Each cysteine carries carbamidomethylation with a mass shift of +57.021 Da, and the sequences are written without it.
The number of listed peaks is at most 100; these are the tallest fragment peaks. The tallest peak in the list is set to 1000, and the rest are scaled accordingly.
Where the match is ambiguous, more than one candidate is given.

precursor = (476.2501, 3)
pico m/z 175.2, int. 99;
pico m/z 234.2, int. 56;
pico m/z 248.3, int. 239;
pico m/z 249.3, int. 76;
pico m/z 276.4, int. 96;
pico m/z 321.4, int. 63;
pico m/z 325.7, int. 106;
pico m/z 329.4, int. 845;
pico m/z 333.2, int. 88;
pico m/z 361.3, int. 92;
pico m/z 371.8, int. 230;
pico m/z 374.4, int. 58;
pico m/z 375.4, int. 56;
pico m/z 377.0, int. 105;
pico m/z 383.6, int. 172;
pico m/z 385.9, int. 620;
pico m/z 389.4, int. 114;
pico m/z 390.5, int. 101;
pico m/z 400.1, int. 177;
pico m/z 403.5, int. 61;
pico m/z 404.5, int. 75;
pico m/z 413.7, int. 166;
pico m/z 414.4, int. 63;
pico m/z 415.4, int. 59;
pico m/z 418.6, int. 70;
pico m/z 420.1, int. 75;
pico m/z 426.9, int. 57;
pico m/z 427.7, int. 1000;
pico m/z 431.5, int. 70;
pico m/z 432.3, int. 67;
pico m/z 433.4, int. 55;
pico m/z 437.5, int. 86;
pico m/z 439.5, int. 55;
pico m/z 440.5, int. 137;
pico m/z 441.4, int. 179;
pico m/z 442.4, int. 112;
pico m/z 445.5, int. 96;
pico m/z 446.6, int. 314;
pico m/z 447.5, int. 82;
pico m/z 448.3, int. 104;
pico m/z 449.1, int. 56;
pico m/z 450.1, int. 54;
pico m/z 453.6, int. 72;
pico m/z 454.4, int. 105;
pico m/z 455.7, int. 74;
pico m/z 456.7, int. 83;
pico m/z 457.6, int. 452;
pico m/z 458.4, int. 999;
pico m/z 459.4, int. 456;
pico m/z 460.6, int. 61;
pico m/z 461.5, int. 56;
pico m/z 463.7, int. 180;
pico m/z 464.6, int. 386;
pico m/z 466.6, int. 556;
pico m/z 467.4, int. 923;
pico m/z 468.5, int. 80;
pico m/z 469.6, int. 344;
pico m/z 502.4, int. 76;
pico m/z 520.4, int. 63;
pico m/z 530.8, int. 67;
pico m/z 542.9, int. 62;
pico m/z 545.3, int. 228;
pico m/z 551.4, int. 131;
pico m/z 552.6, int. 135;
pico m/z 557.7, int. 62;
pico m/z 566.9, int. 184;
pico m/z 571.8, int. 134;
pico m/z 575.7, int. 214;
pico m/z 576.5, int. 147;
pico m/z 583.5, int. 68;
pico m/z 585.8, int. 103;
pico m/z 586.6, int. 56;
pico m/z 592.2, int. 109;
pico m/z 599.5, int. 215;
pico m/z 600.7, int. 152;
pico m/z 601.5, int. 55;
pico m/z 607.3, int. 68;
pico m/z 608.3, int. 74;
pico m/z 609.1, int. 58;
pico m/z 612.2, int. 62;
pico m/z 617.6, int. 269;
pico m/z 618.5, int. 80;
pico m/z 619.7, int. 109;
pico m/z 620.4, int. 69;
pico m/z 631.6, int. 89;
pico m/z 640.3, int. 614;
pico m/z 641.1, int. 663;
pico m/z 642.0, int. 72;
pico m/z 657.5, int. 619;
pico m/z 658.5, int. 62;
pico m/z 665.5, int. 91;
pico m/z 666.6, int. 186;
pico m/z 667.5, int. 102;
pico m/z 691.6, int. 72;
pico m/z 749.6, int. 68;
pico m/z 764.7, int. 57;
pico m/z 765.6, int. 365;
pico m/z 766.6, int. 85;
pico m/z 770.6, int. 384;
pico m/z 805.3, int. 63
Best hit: ELEERIMELHK
Est. probability: 35%
Also possible: something unlisted (prob. 65%)
Peak labels: 329.4 (y5 2+ or b5 2+), 377.0 (b6-H2O 2+ or y6-H2O 2+), 385.9 (y6 2+ or b6 2+), 641.1 (b10 2+), 657.5 (y5), 658.5 (y5 iso1), 770.6 (y6 or b6)

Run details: The sample was obtained from Homo sapiens. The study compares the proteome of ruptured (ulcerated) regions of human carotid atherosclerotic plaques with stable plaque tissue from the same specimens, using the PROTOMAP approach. Sample details: material: carotid atherosclerotic plaque tissue; clinical group: carotid atherosclerosis; method: SDS-PAGE in-gel tryptic digest, label-free LC-MS/MS; fraction: gel band 3. The protein sample was treated with trypsin for digestion. The data were collected using CID fragmentation. Low-resolution MS/MS; allow 0.5 m/z on fragment masses.